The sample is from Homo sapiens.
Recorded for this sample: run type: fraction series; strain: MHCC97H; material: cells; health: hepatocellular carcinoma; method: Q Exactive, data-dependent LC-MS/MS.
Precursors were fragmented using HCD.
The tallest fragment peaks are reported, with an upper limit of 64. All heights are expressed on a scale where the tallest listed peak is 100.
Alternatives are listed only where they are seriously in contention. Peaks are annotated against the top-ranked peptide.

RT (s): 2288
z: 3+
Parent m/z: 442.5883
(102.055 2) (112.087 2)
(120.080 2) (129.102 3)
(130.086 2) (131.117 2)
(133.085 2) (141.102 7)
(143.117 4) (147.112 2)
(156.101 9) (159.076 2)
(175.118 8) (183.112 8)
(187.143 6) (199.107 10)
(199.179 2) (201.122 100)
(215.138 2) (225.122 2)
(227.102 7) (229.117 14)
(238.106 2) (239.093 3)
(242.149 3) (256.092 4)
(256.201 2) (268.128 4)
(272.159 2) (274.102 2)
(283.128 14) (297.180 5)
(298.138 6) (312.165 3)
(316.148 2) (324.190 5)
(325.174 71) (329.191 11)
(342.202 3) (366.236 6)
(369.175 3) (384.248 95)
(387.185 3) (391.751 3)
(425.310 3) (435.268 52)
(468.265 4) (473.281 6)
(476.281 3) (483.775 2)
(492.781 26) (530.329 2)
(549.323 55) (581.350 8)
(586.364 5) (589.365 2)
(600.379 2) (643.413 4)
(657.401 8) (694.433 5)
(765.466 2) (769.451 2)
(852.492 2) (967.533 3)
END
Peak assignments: {"112.087": "R-NH3 immonium", "159.076": "SA internal", "175.118": "y1", "201.122": "a2", "229.117": "b2", "256.092": "DSA-H2O internal", "272.159": "SAL internal", "274.102": "DSA internal", "298.138": "LDS-H2O internal", "312.165": "y3-NH3", "316.148": "LDS internal", "324.190": "b3-H2O", "329.191": "y3", "342.202": "b3", "387.185": "LDSA internal", "391.751": "y7^2+", "435.268": "y8^2+", "468.265": "y4-NH3", "483.775": "y9-H2O^2+", "492.781": "y9^2+", "549.323": "y10^2+", "581.350": "y5-NH3", "694.433": "y6-NH3", "765.466": "y7-NH3", "967.533": "y9-NH3"}
Ranking:
* DILDSALLRPGR, probability 99%
Calculated monoisotopic mass: 1324.7463 Da
Intensity explained: 50%
Backbone bonds with an ion: 6 of 11
Protein: 26S proteasome regulatory subunit 8 (PSMC5, P62195)
Residues: 299-310
Protein's organism: Homo sapiens
Order taken from the database: D1-I2, A6-R9, P10-G11